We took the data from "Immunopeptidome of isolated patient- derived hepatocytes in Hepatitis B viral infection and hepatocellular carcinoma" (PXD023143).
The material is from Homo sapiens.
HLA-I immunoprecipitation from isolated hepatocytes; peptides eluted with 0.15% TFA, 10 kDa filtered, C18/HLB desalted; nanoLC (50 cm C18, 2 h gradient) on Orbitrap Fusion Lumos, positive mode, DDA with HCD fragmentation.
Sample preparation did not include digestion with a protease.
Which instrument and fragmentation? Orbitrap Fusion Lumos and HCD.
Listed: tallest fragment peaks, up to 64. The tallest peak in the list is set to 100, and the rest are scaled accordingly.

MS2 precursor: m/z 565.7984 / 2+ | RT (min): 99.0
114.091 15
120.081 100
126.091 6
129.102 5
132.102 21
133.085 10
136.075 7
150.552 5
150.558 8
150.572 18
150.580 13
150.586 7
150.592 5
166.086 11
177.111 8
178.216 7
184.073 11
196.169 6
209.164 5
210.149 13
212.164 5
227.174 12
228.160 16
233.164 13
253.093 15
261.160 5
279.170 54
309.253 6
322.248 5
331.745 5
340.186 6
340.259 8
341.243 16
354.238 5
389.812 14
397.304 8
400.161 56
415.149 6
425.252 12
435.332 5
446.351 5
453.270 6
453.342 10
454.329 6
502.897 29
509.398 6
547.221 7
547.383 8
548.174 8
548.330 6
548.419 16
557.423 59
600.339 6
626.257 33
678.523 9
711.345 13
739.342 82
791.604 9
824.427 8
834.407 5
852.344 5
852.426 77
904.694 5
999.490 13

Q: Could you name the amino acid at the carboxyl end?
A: It is leucine or isoleucine (L/I).

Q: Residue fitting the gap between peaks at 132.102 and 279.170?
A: The gap is 147.068, which matches phenylalanine (F), residue mass 147.068.

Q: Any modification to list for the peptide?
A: No.

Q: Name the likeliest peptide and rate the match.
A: DHFPEILFI, secure

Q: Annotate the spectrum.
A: 132.102 (y1), 279.170 (y2), 253.093 (b2), 400.161 (b3), 626.257 (b5), 739.342 (b6), 852.426 (b7), 999.490 (b8), 114.091 (y1-H2O), 261.160 (y2-H2O), 834.407 (b7-H2O), 711.345 (a6), 824.427 (a7), 227.174 (internal IL), 340.186 (internal PEI), 453.270 (internal PEIL), 600.339 (internal PEILF), 120.081 (immonium F)

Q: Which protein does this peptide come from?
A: Zinc finger SWIM domain-containing protein 1 (ZSWIM1, Q9BR11), residues 73 to 81.

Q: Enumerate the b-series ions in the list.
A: b2, b3, b5, b6, b7 and b8.

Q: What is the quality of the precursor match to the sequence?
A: The error is +1.3 ppm, given a calculated m/z of 565.7977.

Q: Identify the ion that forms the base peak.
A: m/z 120.081: immonium F, the immonium ion of phenylalanine.